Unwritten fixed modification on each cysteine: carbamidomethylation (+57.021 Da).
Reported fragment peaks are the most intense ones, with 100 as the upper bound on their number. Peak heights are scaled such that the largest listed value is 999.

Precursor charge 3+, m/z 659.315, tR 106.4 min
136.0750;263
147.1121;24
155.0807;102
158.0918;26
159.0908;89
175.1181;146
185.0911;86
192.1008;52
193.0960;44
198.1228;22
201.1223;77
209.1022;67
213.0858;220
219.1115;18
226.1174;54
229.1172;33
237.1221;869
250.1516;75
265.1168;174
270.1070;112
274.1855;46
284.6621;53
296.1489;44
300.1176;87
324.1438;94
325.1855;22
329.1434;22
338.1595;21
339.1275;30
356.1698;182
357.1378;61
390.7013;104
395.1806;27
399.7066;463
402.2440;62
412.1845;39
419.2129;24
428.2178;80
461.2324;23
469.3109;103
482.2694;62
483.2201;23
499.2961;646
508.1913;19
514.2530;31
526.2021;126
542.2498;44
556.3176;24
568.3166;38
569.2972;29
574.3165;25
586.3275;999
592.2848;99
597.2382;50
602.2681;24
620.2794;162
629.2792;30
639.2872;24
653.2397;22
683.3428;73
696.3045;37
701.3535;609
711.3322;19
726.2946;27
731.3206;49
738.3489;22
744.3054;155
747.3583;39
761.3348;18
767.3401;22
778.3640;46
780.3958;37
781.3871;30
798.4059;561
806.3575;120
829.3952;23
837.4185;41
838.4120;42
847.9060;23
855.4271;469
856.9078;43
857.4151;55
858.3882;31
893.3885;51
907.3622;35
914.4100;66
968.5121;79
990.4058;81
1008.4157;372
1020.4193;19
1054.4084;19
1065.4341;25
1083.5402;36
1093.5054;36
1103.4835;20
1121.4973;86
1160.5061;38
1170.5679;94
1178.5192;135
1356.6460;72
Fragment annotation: 136.0750 is Y immonium | 155.0807 is int. GP | 158.0918 is y1-NH3 | 159.0908 is W immonium | 175.1181 is y1 | 185.0911 is int. SP | 198.1228 is int. PQ-CO | 201.1223 is int. DL-CO | 209.1022 is int. AH | 213.0858 is int. PD | 219.1115 is int. FA | 226.1174 is int. PQ | 229.1172 is int. DL | 237.1221 is a2 | 250.1516 is y4²⁺ | 265.1168 is b2 | 270.1070 is int. GPD | 274.1855 is y2 | 284.6621 is y5-H2O²⁺ | 296.1489 is int. HW-CO | 300.1176 is int. PDS | 324.1438 is int. HW | 325.1855 is int. PQV | 356.1698 is int. FAH | 357.1378 is int. GPDS | 390.7013 is y7-H2O²⁺ | 395.1806 is int. AHW | 399.7066 is y7²⁺ | 402.2440 is y3 | 412.1845 is b3 | 419.2129 is y8-H2O²⁺ | 428.2178 is y8²⁺ | 482.2694 is y4-NH3 | 483.2201 is b4 | 499.2961 is y4 | 526.2021 is int. HWSD | 542.2498 is int. FAHW | 568.3166 is y5-H2O | 569.2972 is y5-NH3 | 586.3275 is y5 | 592.2848 is a5 | 602.2681 is b5-H2O | 620.2794 is b5 | 629.2792 is b11-H2O²⁺ | 683.3428 is y6-H2O | 701.3535 is y6 | 738.3489 is y13-H2O²⁺ | 747.3583 is y13²⁺ | 778.3640 is a6 | 780.3958 is y7-H2O | 781.3871 is y7-NH3 | 798.4059 is y7 | 806.3575 is b6 | 837.4185 is y8-H2O | 855.4271 is y8 | 893.3885 is b7 | 968.5121 is y9 | 990.4058 is b8-H2O | 1008.4157 is b8 | 1083.5402 is y10 | 1093.5054 is a9 | 1103.4835 is b9-H2O | 1121.4973 is b9 | 1160.5061 is b10-H2O | 1170.5679 is y11 | 1178.5192 is b10 | 1356.6460 is y12
Best candidate: TYFAHWSDLGPDSPQVR
Match confidence: very high
Modified residues: none
Calculated mass: 1974.9224 Da
Bond coverage: 15 of 16
From protein: Alpha-2 globin (Q19LH2)
Order taken from the database: T1-Y2

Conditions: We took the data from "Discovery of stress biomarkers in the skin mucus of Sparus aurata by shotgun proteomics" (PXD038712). The analysed material came from Sparus aurata. The sample: material: skin mucus; treatment: hypoxia. Proteins were digested with trypsin. The instrument in this experiment was Q Exactive.